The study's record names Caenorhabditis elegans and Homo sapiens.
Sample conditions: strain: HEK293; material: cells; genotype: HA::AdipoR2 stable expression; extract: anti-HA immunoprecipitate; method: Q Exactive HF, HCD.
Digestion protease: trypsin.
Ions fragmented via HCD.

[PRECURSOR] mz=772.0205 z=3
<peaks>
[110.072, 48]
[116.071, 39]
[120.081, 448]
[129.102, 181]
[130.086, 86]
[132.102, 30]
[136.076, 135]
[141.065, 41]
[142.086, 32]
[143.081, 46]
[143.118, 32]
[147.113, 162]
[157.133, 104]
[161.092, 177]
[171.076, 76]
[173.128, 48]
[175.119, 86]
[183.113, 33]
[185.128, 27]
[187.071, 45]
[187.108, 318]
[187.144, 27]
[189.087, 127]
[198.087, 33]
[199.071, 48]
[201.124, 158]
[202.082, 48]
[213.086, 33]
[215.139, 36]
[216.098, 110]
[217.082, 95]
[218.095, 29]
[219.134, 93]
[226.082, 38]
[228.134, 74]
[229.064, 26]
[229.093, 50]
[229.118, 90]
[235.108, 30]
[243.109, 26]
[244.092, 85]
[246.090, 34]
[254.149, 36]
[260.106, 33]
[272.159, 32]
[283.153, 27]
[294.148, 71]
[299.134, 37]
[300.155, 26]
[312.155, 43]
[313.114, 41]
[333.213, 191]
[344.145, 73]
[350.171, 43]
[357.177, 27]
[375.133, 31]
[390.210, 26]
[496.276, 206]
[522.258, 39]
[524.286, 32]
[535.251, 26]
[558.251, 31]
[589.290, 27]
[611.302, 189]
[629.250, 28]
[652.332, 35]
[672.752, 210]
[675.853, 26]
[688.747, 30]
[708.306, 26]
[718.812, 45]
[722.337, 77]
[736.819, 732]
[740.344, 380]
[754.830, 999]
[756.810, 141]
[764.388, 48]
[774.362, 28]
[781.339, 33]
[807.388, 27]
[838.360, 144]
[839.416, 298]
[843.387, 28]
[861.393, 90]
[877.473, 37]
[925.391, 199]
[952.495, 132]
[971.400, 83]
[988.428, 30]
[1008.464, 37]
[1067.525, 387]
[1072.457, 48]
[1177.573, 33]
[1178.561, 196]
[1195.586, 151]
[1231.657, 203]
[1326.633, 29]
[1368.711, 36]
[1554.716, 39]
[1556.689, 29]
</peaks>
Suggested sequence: TSQNSELNNMQDLVEDYK[Carboxymethyl]K
Conf.: moderate
Other candidates: none
Measured neutral mass: 2313.040 Da
Fragment assignments:
129.102  y1-H2O
130.086  y1-NH3
136.076  imm(Y)
147.113  y1
161.092  a2
171.076  b2-H2O
189.087  b2
299.134  b3-H2O
333.213  y2
344.145  internal VED
357.177  internal ELN
375.133  internal MQD
496.276  y3
589.290  y9-H2O²⁺
611.302  y4
629.250  b6-H2O
722.337  y5-H2O
740.344  y5
839.416  y6
952.495  y7
971.400  b9-NH3
988.428  b9
1067.525  y8
1177.573  y9-H2O
1178.561  y9-NH3
1195.586  y9
1326.633  y10
1554.716  y12
1556.689  b14-H2O